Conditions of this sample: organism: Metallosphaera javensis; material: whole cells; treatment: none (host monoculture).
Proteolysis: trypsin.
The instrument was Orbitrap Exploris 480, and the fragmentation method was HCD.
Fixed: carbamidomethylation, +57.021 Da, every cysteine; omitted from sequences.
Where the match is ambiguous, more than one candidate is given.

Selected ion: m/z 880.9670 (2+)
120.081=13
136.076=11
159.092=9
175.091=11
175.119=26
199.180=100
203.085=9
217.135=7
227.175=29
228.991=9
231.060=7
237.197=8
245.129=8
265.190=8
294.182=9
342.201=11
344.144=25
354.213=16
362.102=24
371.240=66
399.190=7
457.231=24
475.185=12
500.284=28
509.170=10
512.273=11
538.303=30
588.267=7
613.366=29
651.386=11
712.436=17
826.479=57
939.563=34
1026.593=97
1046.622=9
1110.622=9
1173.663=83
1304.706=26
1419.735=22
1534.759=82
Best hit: unassigned
Neutral mass: 1759.919 Da